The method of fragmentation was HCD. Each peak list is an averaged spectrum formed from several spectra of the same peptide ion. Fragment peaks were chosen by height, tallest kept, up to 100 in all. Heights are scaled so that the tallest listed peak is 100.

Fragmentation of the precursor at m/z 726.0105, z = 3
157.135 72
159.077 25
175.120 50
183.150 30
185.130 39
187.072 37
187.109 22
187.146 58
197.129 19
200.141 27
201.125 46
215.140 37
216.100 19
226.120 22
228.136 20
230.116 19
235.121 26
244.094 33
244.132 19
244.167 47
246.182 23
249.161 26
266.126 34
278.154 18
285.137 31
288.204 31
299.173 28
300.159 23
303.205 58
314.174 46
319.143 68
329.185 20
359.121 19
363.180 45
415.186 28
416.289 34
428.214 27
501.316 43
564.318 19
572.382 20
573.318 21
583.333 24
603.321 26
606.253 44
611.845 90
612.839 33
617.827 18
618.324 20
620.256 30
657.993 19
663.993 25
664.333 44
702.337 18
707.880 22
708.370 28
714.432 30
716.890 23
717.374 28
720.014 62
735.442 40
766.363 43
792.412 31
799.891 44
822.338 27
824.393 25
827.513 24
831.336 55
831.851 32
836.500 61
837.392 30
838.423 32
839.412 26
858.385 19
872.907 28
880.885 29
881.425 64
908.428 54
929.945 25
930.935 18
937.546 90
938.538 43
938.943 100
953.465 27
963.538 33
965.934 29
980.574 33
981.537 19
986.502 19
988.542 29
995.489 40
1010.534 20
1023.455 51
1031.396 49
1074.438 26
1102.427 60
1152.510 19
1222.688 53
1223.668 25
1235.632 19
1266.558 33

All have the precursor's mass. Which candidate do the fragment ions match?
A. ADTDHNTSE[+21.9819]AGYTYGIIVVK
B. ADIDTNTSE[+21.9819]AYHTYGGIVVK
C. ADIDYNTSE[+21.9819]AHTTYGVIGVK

ADIDYNTSE[+21.9819]AHTTYGVIGVK, listed as C.

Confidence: very high
Assigned peaks:
938.943	y17 2+
937.546	y9
881.425	y16 2+
720.014	precursor-H2O 3+
836.500	y8
1102.427	b10
303.205	y3
831.336	b15 2+
1031.396	b9
799.891	y15 2+
664.333	y18 3+ 13C
938.538	y9 13C
995.489	y18 2+
735.442	y7
187.072	b2
416.289	y4
831.851	b15 2+ 13C
620.256	b11 2+
965.934	b18 2+
880.885	b16 2+
415.186	b4
872.907	y16-NH3 2+
822.338	b15-H2O 2+
200.141	y4-NH3 2+
1074.438	a10
663.993	y18 3+
929.945	y17-H2O 2+
159.077	a2
300.159	b3
246.182	y2
573.318	y11 2+
572.382	y6
564.318	y11-H2O 2+
986.502	y18-H2O 2+
702.337	y19 3+